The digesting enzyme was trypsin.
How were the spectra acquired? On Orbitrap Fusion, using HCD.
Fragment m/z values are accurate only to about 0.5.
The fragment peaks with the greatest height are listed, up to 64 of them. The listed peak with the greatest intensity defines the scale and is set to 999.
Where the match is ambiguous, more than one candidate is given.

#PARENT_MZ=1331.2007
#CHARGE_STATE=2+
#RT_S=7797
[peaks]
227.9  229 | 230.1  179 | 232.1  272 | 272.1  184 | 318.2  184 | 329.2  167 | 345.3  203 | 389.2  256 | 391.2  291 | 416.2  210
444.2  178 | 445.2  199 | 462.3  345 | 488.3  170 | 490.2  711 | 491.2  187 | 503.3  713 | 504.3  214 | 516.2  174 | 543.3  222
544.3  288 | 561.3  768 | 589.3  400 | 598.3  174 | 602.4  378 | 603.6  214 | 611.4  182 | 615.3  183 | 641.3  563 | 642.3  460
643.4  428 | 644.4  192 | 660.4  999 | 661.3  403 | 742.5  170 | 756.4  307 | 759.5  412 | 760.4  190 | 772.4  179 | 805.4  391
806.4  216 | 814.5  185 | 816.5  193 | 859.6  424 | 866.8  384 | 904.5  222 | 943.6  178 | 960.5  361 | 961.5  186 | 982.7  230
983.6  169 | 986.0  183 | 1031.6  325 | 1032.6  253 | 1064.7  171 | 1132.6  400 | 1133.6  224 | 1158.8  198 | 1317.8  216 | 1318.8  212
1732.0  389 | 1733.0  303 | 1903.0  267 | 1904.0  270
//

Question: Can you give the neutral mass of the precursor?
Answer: 2660.387 Da, which is the difference m/z − 1.00728 multiplied by 2.

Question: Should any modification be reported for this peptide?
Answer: None.

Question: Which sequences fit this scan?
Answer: VGDFAVAVGNPFGLGQTATSGIVSALGR
Match probability: 99%
Lower-ranked matches: nothing close

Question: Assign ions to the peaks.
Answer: {"y2": 232.1, "b3": 272.1, "y3": 345.3, "a4": 391.2, "y4": 416.2, "a5": 462.3, "b5": 490.2, "b5 13C": 491.2, "y5": 503.3, "y5 13C": 504.3, "a6": 561.3, "b6": 589.3, "y6": 602.4, "b7": 660.4, "b7 13C": 661.3, "b8": 759.5, "b8 13C": 760.4, "y8": 772.4, "b9": 816.5, "y9": 859.6, "y18²⁺": 866.8, "y10": 960.5, "y10 13C": 961.5, "y11": 1031.6, "y11 13C": 1032.6, "y12": 1132.6, "y12 13C": 1133.6, "y14": 1317.8, "y14 13C": 1318.8, "y18": 1732.0, "y18 13C": 1733.0, "y20": 1903.0, "y20 13C": 1904.0}

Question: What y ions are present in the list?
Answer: y2, y3, y4, y5, y6, y8, y9, y10, y11, y12, y14, y18 and y20.

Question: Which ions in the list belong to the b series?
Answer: b3, b5, b6, b7, b8 and b9.

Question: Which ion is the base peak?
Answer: At m/z 660.4: b7, corresponding to the first 7 residues (VGDFAVA), charge 1+.

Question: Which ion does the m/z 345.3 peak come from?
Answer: You are looking at y3 at m/z 345.3, which corresponds to the last 3 residues (LGR), charge 1+.